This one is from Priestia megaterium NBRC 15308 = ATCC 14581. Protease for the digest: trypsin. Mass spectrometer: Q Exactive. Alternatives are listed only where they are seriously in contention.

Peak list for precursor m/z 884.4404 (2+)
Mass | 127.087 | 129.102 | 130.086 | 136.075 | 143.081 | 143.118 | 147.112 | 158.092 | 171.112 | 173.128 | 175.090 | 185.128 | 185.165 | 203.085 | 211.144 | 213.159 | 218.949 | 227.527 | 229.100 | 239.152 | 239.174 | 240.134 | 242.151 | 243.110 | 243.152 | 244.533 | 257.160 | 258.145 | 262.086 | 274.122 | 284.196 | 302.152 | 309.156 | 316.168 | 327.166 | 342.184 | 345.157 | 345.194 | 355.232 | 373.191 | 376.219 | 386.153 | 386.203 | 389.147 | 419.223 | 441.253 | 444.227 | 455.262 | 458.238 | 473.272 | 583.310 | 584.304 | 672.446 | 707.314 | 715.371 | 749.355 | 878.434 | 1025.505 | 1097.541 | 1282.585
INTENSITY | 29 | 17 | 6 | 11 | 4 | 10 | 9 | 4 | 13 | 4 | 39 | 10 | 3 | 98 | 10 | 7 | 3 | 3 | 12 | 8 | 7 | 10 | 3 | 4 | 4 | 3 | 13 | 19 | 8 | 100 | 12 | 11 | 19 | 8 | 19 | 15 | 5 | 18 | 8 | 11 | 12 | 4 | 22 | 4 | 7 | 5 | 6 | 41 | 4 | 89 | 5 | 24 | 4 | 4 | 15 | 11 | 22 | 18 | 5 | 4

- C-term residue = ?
  Lysine (K)

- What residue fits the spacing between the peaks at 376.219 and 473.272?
  The difference is 97.053, which corresponds to proline (P), residue mass 97.053.

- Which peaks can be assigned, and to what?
  129.102,y1-H2O
130.086,y1-NH3
136.075,imm Y
143.118,int AV-CO
147.112,y1
171.112,int AV
175.090,a2
185.128,int LA
185.165,int VL-CO
203.085,b2
213.159,int VL
243.110,int NQ
257.160,y2-H2O
258.145,y2-NH3
274.122,b3
284.196,int AVL
302.152,int MAV
309.156,int QPT-H2O
327.166,int QPT
345.194,a4
355.232,int AVLA
373.191,b4
376.219,y3
455.262,y4-H2O
473.272,y4
584.304,y5-NH3
715.371,y6
878.434,y7
1025.505,y8

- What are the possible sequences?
  AMAVLADAFYNQPTQK, near certain

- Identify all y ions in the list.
  y1, y3, y4, y6, y7 and y8.

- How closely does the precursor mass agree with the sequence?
  Expected m/z 884.4404; deviation +0.1 ppm.

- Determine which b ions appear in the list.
  b2, b3 and b4.

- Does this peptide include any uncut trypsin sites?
  Missed sites: 0.